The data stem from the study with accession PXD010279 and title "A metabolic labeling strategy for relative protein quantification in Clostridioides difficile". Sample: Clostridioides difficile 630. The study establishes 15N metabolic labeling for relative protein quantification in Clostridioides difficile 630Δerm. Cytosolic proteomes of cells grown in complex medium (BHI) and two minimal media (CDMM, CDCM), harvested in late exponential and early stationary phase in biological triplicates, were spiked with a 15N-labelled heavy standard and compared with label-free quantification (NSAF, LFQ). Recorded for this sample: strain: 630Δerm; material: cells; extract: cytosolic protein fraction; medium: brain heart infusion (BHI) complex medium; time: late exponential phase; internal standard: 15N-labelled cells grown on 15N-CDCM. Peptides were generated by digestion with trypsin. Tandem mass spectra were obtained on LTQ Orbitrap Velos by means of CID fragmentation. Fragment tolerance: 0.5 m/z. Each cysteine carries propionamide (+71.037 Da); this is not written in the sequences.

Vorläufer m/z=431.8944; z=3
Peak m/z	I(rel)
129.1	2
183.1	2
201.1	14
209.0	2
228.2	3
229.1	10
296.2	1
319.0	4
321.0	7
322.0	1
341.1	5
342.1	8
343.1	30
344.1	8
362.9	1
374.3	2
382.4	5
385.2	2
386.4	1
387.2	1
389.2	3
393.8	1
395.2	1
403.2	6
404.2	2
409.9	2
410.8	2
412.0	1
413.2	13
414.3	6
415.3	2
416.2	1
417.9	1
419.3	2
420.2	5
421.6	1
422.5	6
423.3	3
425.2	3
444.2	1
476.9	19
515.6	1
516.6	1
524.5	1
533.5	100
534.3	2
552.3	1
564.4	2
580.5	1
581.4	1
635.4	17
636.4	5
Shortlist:
1) DLIDREYIEK: 99%
Modified residues: none
Precursor error: +0.1 ppm
Bond coverage: 4 of 9
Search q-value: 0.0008
Protein: Anaerobic dehydrogenase (CD630_21790, Q185W8)
Position in protein: 268-277
Species: Clostridioides difficile
Marked peaks: y1-H2O at 129.1, a2 at 201.1, b2 at 229.1, y5 2+ at 341.1, b3 at 342.1, y3 at 389.2, y7 2+ at 476.9, y8 2+ at 533.5